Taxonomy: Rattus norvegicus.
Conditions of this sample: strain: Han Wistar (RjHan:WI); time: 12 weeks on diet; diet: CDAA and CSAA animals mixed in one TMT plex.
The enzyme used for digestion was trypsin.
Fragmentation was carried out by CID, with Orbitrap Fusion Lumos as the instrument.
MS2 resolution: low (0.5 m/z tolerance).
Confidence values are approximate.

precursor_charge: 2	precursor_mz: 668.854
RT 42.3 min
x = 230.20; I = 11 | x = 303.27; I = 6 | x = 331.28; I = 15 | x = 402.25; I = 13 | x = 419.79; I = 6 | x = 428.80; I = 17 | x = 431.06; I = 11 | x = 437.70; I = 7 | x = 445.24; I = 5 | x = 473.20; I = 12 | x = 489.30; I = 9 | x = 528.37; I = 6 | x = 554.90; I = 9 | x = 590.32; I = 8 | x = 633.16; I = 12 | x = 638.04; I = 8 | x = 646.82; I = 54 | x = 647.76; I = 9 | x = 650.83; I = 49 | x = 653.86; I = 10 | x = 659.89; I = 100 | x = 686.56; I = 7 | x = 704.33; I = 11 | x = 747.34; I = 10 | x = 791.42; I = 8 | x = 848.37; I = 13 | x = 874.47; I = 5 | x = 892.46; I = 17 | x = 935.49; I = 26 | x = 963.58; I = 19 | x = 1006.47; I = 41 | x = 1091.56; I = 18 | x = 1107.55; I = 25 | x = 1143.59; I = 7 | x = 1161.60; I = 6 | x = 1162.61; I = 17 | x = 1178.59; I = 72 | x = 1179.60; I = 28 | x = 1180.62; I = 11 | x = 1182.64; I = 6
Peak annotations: 445.24 y4, 747.34 y7, 848.37 y8, 935.49 y9, 1006.47 y10, 331.28 b1, 402.25 b2, 489.30 b3, 590.32 b4, 704.33 b5, 791.42 b6, 892.46 b7, 963.58 b8, 1091.56 b9, 1162.61 b10, 528.37 y5-H2O, 686.56 b5-H2O, 874.47 b7-H2O, 303.27 a1, 659.89 precursor-H2O^2
Top candidate: (tmt)-TASTNSTAQAR, probability 0.99
Modifications: a TMT 6/10/11-plex tag on the N-terminus
Theoretical neutral mass: 1335.6945 Da
Matched intensity: 49%
Cleavages seen: 10 of 10
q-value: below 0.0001
Source protein: Guanine nucleotide-binding protein subunit gamma (Gng12, A0A8I6GAY3)
Protein positions: 129-139
Protein's organism: Rattus norvegicus
Neutral mass: 1335.693 Da
Order not shown by the fragments: none